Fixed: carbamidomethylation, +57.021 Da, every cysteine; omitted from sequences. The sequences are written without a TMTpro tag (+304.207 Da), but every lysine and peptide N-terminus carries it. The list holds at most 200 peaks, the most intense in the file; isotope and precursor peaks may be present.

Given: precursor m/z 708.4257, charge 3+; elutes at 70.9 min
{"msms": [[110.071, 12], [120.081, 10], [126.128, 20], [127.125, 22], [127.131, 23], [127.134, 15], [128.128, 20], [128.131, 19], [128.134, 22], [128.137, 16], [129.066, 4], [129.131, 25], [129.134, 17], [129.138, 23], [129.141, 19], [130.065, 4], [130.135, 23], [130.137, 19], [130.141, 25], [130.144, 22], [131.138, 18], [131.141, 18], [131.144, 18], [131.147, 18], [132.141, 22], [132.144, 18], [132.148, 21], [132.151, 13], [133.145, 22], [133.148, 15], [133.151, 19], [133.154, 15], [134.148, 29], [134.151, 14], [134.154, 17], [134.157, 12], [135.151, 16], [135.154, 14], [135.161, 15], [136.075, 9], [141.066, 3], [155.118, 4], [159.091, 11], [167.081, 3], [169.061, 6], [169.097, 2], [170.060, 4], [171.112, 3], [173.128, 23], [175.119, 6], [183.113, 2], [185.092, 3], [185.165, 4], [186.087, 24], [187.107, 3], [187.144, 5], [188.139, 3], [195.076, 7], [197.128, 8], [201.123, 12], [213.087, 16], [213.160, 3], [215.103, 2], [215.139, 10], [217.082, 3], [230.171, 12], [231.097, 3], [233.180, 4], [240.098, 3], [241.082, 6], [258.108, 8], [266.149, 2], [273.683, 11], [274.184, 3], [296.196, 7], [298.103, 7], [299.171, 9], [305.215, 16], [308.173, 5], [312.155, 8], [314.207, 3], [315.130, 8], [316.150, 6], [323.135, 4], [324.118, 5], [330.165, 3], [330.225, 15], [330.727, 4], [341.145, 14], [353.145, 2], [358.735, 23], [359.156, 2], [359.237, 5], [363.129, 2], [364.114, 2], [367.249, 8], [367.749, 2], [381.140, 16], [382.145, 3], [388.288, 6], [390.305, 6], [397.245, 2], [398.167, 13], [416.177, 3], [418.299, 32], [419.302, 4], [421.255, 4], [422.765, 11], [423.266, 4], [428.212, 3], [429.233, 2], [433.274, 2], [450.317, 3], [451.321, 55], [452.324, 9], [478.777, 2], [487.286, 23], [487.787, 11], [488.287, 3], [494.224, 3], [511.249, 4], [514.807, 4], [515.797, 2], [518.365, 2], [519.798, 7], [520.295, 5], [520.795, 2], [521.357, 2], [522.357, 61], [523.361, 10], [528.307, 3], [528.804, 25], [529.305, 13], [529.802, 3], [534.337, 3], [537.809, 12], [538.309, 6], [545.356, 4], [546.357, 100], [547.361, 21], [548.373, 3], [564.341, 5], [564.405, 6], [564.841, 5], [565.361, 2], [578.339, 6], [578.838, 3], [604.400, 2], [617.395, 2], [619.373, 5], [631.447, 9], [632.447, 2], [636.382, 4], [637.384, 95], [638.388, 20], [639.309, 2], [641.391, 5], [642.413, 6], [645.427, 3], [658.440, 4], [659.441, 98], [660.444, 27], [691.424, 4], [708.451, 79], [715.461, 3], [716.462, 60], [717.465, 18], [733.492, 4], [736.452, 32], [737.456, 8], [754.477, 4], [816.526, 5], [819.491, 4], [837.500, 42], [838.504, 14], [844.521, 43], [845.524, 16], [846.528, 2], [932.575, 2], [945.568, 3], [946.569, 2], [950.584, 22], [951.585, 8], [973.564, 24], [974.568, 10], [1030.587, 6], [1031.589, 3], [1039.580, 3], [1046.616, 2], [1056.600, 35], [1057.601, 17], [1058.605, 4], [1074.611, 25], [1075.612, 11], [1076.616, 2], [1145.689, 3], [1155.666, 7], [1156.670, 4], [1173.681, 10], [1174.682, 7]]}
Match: IQIGQETVITVDAK
Posterior probability: 99%
Mods: only the fixed ones | Formula: C82[13C]14H165N19[15N]4O29 | Calculated monoisotopic mass: 2122.2495 Da | Precursor mass error: +2.7 ppm | Share of listed intensity explained: 76% | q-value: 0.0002 | From protein: Filamin-C (FLNC, Q14315) | Location: 1658-1671 | Precursor neutral mass: 2122.255 Da | Order taken from the database: none
Fragment matches:
126.13 reporter ion
127.13 reporter ion
127.13 reporter ion
127.13 reporter ion
128.13 reporter ion
128.13 reporter ion
128.13 reporter ion
128.14 reporter ion
129.13 reporter ion
129.13 reporter ion
129.14 reporter ion
129.14 reporter ion
130.14 reporter ion
130.14 reporter ion
130.14 reporter ion
130.14 reporter ion
131.14 reporter ion
131.14 reporter ion
131.14 reporter ion
131.15 reporter ion
132.14 reporter ion
132.14 reporter ion
132.15 reporter ion
132.15 reporter ion
133.15 reporter ion
133.15 reporter ion
133.15 reporter ion
133.15 reporter ion
134.15 reporter ion
134.15 reporter ion
134.15 reporter ion
134.16 reporter ion
135.15 reporter ion
135.15 reporter ion
135.16 reporter ion
171.11 internal IG
173.13 internal TV-CO
183.11 internal TV-H2O
185.17 internal VI-CO
186.09 internal GQ
187.11 internal VD-CO
187.14 internal IT-CO
197.13 internal IT-H2O
201.12 internal TV
213.09 internal ET-H2O
213.16 internal VI
215.10 internal VD
215.14 internal IT
231.10 internal ET
240.10 internal QE-H2O
258.11 internal QE
296.20 internal TVI-H2O
299.17 internal QIG
305.22 tag ion
312.16 internal ETV-H2O
314.21 internal TVI
315.13 internal GQE
316.15 internal TVD
330.17 internal ETV
341.15 internal QET-H2O
359.16 internal QET
390.31 a1
416.18 internal GQET
418.30 b1
419.30 b1 iso1
428.21 internal IGQE
429.23 internal ITVD
451.32 y1
452.32 y1 iso1
518.37 a2
522.36 y2
523.36 y2 iso1
546.36 b2
547.36 b2 iso1
619.37 y3-H2O
631.45 a3
632.45 a3 iso1
637.38 y3
638.39 y3 iso1
642.41 b3-NH3
659.44 b3
660.44 b3 iso1
716.46 b4
717.47 b4 iso1
736.45 y4
737.46 y4 iso1
816.53 a5
819.49 y5-H2O
837.50 y5
838.50 y5 iso1
844.52 b5
845.52 b5 iso1
846.53 b5 iso2
932.58 y6-H2O
945.57 a6
946.57 a6 iso1
950.58 y6
951.59 y6 iso1
973.56 b6
974.57 b6 iso1
1046.62 a7
1056.60 b7-H2O
1057.60 b7-H2O iso1
1058.61 b7-H2O iso2
1074.61 b7
1075.61 b7 iso1
1076.62 b7 iso2
1145.69 a8
1155.67 b8-H2O
1156.67 b8-H2O iso1
1173.68 b8
1174.68 b8 iso1

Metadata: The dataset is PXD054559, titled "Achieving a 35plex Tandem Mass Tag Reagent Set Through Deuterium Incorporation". The sample was prepared from Homo sapiens. Proteins were cut into peptides with trypsin. Peptides were fragmented with HCD.